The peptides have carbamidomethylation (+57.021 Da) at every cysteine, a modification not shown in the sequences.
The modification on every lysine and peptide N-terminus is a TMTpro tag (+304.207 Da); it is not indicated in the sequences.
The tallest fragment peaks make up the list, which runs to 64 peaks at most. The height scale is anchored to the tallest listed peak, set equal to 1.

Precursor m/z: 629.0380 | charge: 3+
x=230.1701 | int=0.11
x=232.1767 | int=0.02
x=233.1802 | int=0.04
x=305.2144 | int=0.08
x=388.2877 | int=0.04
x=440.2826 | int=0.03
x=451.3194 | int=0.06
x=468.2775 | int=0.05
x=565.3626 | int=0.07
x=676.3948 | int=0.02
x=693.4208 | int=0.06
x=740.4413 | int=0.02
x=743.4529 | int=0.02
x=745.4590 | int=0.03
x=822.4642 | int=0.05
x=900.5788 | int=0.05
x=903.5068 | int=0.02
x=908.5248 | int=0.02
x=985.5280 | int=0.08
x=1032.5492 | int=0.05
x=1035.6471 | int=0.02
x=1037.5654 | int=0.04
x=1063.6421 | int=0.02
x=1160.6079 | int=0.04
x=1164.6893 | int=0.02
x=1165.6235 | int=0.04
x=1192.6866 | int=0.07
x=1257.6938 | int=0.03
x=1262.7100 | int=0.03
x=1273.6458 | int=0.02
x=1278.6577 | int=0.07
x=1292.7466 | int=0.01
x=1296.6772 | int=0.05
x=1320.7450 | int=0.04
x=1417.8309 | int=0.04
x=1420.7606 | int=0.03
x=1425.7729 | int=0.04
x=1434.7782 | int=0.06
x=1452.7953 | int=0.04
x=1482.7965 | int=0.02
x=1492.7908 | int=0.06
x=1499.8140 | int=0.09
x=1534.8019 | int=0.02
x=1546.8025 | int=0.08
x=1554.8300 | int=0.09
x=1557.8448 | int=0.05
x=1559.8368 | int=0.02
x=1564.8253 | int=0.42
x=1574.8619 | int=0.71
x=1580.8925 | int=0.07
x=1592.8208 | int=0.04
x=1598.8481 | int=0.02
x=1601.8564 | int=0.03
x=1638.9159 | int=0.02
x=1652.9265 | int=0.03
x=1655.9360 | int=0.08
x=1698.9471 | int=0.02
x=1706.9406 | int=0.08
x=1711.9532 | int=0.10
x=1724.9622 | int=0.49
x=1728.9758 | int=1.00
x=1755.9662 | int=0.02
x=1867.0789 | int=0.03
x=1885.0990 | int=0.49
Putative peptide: YKYEQNK
Probability: 0.90
Modifications: only the fixed ones
Molecular formula: C68[13C]21H140N14[15N]6O23
Calculated mass: 1884.0927 Da
Precursor mass error: -0.3 ppm
Explained intensity: 23%
Backbone bonds with an ion: 6 of 6
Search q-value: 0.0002
Protein match: Guanine nucleotide-binding protein subunit alpha-11 (Gna11, Q9JID2)
Species: Rattus norvegicus
Peaks accounted for: precursor (1885.10); tag ion (305.21); y5 (985.53); b4 (1192.69); y2 (565.36); y3 (693.42); y1 (451.32); b6 (1434.78); y4 (822.46); b1 (468.28); b2 (900.58); y6 (1417.83); b5 (1320.75); a1 (440.28); y3-NH3 (676.39); b3 (1063.64); a3 (1035.65); a4 (1164.69); a5 (1292.75)

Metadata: Taxon: Rattus norvegicus. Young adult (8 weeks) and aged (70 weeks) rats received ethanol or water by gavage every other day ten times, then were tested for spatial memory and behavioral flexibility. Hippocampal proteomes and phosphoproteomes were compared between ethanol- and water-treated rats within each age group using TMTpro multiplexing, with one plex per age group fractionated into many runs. Conditions of this sample: material: hippocampus; time: young adult (8 weeks old at start); tmt mix: ethanol gavage and water gavage rats; fraction: 13. Digestion was done with trypsin. These spectra were measured on Q Exactive HF.